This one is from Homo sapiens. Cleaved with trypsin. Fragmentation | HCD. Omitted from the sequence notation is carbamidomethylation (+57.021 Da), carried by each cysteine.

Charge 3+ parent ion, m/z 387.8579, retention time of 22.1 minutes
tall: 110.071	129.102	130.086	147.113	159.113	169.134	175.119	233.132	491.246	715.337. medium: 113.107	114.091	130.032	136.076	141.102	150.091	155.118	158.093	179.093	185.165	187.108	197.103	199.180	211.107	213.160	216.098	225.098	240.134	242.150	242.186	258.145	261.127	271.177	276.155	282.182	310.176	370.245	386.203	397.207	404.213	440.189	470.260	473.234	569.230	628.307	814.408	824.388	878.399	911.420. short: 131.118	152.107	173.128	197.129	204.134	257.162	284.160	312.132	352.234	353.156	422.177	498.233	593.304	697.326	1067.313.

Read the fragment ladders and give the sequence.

The precursor, m/z 387.8579 with charge state 3+, has neutral mass 1160.552 Da.

With water plus a proton (19.018) as the starting point, the y ladder from the C-terminus reads:
y1 147.113: +128.095 = K
y2 276.155: +129.042 = E
y3 404.213: +128.058 = Q
y4 491.246: +87.033 = S
y5 628.307: +137.061 = H
y6 715.337: +87.030 = S
y7 814.408: +99.071 = V
From: last y ion; to: whole peptide (MH+); difference: 347.15 = a stretch that the mass alone does not identify

Putting the steps together: {347.15}VSHSQEK. This is not a full sequence.

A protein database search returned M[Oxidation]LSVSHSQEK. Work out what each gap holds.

The gap of 347.15 is M[Oxidation]LS, calculated 347.151.
Whole peptide: calculated 1160.550 Da, measured 1160.552.

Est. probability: 99%
Fragment ions:
- y1-H2O+, 129.102
- y1+, 147.113
- y4+, 491.246
- y1-NH3+, 130.086
- imm(H), 110.071
- y6+, 715.337
- a2+, 233.132
- y2+, 276.155
- y5+, 628.307
- y2-H2O+, 258.145
- b5-CH4SO+, 470.260
- b2+, 261.127
- y3+, 404.213
- y3-H2O+, 386.203
- y7+, 814.408
- y4-H2O+, 473.234
- int(SHSQ), 440.189
- b3-CH4SO+, 284.160
- y6-H2O+, 697.326
- b2-CH4SO+, 197.129
- int(SHS), 312.132
- int(HSQ), 353.156